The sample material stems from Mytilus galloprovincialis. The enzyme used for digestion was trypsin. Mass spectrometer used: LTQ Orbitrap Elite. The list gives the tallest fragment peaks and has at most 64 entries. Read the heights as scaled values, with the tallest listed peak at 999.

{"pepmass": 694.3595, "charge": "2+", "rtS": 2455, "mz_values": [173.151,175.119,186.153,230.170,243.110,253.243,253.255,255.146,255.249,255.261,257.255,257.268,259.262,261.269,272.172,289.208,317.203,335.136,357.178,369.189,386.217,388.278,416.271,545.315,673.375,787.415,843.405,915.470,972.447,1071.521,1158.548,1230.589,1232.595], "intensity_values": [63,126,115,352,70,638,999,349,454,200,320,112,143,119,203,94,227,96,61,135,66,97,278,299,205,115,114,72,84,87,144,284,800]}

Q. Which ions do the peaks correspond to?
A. {"y1 +R": 175.119, "y2 +P": 272.172, "y3 +N": 386.217, "y7": 843.405, "y8 +E": 972.447, "y9 +V": 1071.521, "b1 +[TMT6plex]-S": 317.203, "b2 +V": 416.271, "b3 +E": 545.315, "b4 +Q": 673.375, "b5 +N": 787.415, "b6 +Q": 915.470, "y2-17": 255.146, "y3-17": 369.189, "a1": 289.208, "a2": 388.278, "internal VEQ": 357.178, "whole tag": 230.170}

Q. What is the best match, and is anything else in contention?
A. [TMT6plex]-SVEQNQSNPR
Confidence: 0.99

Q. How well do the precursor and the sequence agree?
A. Since the calculated m/z is 694.3600, the error works out to -0.7 ppm.

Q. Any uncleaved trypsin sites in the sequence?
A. Zero.

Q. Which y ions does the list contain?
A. y1, y2, y3, y7, y8 and y9.